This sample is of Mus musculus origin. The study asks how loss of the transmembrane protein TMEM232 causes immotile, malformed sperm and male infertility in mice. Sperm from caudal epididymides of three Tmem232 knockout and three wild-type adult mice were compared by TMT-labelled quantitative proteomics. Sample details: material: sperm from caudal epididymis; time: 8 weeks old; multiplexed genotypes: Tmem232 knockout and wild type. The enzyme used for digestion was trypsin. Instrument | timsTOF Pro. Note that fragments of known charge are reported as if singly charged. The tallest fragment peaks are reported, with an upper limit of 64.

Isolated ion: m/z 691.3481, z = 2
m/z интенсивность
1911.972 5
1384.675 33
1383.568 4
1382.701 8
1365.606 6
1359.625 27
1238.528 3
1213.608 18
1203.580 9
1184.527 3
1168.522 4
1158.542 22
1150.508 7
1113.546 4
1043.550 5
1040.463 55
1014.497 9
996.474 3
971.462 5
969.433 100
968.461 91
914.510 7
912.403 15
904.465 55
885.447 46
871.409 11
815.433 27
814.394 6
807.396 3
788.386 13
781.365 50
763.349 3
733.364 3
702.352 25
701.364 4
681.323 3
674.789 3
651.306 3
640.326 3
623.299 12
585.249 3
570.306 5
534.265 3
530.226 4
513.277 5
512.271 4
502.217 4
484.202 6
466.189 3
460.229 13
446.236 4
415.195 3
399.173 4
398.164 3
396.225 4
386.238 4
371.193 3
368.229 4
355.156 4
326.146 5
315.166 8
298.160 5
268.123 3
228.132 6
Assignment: AGVSVPGPM(+15.99)GPSGPR
Est. probability: 85%
Not ruled out: AGVSVPGP(+15.99)MGPSGPR - 15%
Same sequence; the site is what is uncertain.
Chemical formula: C58H96N18O19S; Calculated monoisotopic mass: 1380.6820 Da; Precursor error: -0.2 ppm; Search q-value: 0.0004; Measured neutral mass: 1380.682 Da
Ions assigned under the best match:
513.277 → y5
570.306 → y6
814.394 → y8
871.409 → y9
968.461 → y10
534.265 → y11²⁺
228.132 → b3
315.166 → b4
904.465 → y10-CH4SO
396.225 → b5-H2O